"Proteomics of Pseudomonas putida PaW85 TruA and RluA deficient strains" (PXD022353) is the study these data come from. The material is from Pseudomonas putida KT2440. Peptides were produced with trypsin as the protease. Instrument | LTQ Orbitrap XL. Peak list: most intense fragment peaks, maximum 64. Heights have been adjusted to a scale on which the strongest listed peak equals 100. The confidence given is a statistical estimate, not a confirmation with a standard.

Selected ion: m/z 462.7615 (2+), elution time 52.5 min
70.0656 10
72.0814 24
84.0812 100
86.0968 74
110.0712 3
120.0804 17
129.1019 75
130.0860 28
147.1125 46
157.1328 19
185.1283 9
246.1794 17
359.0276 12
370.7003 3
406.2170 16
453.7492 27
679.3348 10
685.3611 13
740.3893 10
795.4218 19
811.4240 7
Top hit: LADHIEVK 0.99
Modified residues: none | Calculated monoisotopic mass: 923.5076 Da | Explained intensity: 87% | Bonds covered: 4 of 7 | Protein match: Small heat shock protein IbpA (ibpA, Q88LF1) | Residues: 106-113 | Organism: Pseudomonas putida
Fragment assignments: 72.0814 immonium V; 84.0812 immonium K-NH3; 86.0968 immonium L/I; 110.0712 immonium H; 129.1019 y(1)-H2O; 130.0860 y(1)-NH3; 147.1125 y(1); 157.1328 a(2); 185.1283 b(2); 246.1794 y(2); 370.7003 y(6)^2; 406.2170 y(7)^2; 453.7492 p-H2O^2; 679.3348 b(6); 740.3893 y(6); 811.4240 y(7)